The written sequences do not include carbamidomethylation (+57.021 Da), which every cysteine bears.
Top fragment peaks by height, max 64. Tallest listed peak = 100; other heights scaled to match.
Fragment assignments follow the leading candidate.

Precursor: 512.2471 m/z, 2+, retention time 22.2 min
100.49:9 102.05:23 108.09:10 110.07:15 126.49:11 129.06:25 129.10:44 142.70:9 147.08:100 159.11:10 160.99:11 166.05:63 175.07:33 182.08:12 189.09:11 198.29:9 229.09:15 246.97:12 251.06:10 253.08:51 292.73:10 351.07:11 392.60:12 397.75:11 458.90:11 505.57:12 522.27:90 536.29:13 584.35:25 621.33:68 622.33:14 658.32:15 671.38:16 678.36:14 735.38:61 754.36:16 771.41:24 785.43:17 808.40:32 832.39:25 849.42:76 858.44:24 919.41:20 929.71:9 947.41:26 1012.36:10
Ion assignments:
ion	m/z
y1 +M[Oxidation]	166.05
y2 +S	253.08
y4 +RI	522.27
y5 +V	621.33
y6 +N	735.38
y7 +N	849.42
b2 +SS	175.07
b6	658.32
b7 +I	771.41
b8 +S	858.44
y1-CH4SO	102.05
y6-CH4SO	671.38
y7-CH4SO	785.43
y7-NH3	832.39
a2	147.08
NN internal	229.09
Suggested sequence: SSNNVRISM[Oxidation] - 99%
Chemical formula: C39H70N14O16S
Monoisotopic mass: 1022.4815 Da
Mass error: -1.8 ppm
Protein match: UDP-glucose:glycoprotein glucosyltransferase 1 (UGGT1, Q9NYU2)
Protein positions: 787-795
Stretches of unproven order: none

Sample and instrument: The analysed material came from Homo sapiens. Note that fragmentation was by HCD.